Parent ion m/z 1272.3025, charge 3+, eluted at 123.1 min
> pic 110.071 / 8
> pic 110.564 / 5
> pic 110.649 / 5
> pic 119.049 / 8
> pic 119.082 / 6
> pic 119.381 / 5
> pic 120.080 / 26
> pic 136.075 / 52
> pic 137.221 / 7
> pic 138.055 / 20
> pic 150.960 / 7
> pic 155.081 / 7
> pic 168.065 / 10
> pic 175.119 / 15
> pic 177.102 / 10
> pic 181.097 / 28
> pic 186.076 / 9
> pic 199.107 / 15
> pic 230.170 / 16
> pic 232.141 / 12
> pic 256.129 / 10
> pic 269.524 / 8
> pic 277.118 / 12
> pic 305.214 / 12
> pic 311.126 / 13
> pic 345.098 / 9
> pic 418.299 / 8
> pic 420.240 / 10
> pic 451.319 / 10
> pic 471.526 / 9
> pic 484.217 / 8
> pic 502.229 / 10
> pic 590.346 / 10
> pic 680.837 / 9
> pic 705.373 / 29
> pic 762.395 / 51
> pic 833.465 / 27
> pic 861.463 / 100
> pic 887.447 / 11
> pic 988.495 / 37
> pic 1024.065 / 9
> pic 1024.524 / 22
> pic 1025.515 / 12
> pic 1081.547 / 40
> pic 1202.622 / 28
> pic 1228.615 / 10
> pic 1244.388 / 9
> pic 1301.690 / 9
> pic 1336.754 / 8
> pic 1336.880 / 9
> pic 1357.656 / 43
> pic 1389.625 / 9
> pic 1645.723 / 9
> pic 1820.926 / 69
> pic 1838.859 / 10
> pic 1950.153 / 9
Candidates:
  [TMTpro]-DLGDGVYGFEYYPTIPGTYTVTITWGGQNIGR (confidence 99%)
Modifications: a TMTpro tag on the N-terminus; Chemical formula: C170[13C]7H257N39[15N]2O53; Error: +0.2 ppm; Source protein: Filamin-A (Flna, Q8BTM8); Position in protein: 532-563; Protein's organism: Mus musculus; Precursor neutral mass: 3813.886 Da
Fragment assignments: {"y1": 175.119, "y2": 232.141, "y8": 887.447, "y9": 988.495, "y11": 1202.622, "y12": 1301.690, "y17": 1820.926, "b1": 420.240, "b3": 590.346, "b4": 705.373, "b5": 762.395, "b6": 861.463, "b7": 1024.524, "b8": 1081.547, "b9": 1228.615, "b10": 1357.656, "a6": 833.465, "int(PG)": 155.081, "int(PT-H2O)": 181.097, "int(PT)": 199.107, "int(PGT)": 256.129, "int(FE)": 277.118, "imm. F": 120.080, "imm. Y": 136.075, "tag ion": 305.214}

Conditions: Material from Mus musculus was analysed. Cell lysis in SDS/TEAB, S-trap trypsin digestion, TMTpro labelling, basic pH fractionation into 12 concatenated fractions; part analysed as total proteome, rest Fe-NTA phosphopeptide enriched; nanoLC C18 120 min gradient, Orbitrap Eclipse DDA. Sample details: material: chondrocytes; extract: total protein (unenriched); fraction: 07. Digestion of the proteins employed trypsin.